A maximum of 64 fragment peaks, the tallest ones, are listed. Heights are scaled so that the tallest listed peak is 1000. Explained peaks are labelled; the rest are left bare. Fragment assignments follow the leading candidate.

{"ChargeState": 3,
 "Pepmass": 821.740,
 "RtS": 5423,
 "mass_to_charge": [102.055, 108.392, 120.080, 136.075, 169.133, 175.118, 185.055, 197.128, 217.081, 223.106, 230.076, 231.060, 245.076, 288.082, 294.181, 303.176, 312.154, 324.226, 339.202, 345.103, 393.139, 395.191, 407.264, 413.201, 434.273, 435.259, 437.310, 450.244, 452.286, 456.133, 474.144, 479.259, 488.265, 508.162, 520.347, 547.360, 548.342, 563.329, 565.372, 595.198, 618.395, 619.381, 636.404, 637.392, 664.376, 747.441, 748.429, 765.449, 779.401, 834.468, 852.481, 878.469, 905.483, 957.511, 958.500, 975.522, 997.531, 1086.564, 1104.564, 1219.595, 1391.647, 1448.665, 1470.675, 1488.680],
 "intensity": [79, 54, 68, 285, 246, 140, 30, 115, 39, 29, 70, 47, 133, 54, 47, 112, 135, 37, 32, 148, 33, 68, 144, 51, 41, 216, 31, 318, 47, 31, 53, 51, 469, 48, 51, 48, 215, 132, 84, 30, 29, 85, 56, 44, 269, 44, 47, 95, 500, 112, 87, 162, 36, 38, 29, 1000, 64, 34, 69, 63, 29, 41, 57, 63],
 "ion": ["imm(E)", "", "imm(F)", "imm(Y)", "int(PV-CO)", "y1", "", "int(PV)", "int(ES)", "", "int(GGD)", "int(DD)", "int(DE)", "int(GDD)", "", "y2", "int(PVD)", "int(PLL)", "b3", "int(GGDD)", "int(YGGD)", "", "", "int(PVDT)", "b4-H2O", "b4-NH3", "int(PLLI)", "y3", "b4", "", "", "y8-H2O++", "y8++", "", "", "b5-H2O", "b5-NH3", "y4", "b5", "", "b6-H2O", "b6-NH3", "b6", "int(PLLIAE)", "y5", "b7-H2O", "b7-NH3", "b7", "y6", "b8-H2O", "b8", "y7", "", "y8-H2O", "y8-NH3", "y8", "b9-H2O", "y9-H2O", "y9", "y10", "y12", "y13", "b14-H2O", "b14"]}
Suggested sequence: QPLLIAESYGGDDEPVDTIFQR (confident)
Mods: none | Elemental formula: C109H167N27O38 | Theoretical neutral mass: 2462.1965 Da | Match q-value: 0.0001 | Source protein: Flavodoxin-like domain-containing protein (AXG93_4461s1430, A0A176WRJ6) | Residues: 433-454

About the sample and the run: Source species: Marchantia polymorpha. Experimental condition: run type: fraction series; material: thallus with rhizoids; pooled conditions: Tak-1, Tak-2, Mpfer-1, Mpmri-1; extract: strong cation exchange fractionation; fraction: SCX fraction 7. Proteins were cut into peptides with trypsin. How were the spectra acquired? On Q Exactive Plus, using HCD.